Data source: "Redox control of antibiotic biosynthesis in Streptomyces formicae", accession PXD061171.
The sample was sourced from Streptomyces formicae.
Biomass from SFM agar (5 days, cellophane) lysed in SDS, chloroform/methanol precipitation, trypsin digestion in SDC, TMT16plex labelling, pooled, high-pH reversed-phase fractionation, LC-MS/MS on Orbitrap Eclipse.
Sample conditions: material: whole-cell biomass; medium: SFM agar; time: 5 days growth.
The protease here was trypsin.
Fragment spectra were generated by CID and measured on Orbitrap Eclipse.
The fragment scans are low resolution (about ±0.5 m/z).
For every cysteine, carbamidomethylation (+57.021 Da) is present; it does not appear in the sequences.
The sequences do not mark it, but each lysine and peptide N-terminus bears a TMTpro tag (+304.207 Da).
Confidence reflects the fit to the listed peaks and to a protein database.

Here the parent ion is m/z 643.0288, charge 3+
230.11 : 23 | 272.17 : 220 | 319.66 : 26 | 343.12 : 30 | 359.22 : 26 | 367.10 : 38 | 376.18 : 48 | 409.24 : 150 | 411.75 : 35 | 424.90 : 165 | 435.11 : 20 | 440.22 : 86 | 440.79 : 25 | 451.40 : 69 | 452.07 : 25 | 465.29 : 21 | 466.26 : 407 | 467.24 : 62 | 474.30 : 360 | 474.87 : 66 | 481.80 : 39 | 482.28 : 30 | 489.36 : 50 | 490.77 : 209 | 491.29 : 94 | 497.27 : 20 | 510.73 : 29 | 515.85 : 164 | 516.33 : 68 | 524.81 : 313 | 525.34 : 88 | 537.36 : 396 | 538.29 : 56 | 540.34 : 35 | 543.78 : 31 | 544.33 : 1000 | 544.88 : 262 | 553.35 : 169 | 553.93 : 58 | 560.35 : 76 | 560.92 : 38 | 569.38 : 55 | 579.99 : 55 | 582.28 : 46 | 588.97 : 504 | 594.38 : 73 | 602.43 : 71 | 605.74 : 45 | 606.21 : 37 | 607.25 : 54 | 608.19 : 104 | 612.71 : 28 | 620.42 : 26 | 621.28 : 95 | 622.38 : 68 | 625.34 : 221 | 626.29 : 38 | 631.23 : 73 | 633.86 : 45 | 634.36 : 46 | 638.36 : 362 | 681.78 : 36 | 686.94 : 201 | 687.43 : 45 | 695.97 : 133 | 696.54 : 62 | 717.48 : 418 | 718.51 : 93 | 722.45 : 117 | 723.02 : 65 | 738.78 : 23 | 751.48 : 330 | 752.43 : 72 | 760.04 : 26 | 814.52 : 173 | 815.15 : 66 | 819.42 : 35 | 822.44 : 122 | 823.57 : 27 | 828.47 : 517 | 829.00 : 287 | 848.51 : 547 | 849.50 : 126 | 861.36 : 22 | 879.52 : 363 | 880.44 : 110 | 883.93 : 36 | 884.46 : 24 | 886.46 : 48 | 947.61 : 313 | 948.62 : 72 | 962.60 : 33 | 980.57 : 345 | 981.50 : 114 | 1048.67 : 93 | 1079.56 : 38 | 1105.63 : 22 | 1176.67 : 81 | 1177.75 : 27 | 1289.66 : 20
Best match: ALLDMVTGALTAGHPR
Probability: 0.99
Modifications: only the fixed ones
Calculated mass: 1926.0682 Da
Backbone bonds with an ion: 13 of 15
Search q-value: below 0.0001
Protein match: Transcriptional regulator, TetR family (KY5_3332, A0A291Q976)
Residues: 91-106
Taxon: Streptomyces formicae
Order not fixed by the main ion series: A1-L2, P15-R16
Marked peaks:
* 272.17 = y2
* 409.24 = y3
* 466.26 = y4
* 537.36 = y5
* 638.36 = y6
* 751.48 = y7
* 822.44 = y8
* 411.75 = y8²⁺
* 879.52 = y9
* 440.22 = y9²⁺
* 980.57 = y10
* 490.77 = y10²⁺
* 1079.56 = y11
* 540.34 = y11²⁺
* 489.36 = b2
* 602.43 = b3
* 717.48 = b4
* 848.51 = b5
* 424.90 = b5²⁺
* 947.61 = b6
* 1048.67 = b7
* 524.81 = b7²⁺
* 1105.63 = b8
* 553.35 = b8²⁺
* 1176.67 = b9
* 588.97 = b9²⁺
* 1289.66 = b10
* 695.97 = b11²⁺
* 760.04 = b13²⁺
* 828.47 = b14²⁺
* 620.42 = y6-H2O
* 621.28 = y6-NH3
* 962.60 = y10-H2O
* 544.33 = b8-H2O²⁺
* 686.94 = b11-H2O²⁺
* 722.45 = b12-H2O²⁺
* 474.30 = b6²⁺ or y14-H2O³⁺
* 467.24 = y4 isotope
* 538.29 = y5 isotope
* 718.51 = b4 isotope
* 752.43 = y7 isotope
* 823.57 = y8 isotope
* 849.50 = b5 isotope
* 880.44 = y9 isotope
* 948.62 = b6 isotope
* 981.50 = y10 isotope
* 1177.75 = b9 isotope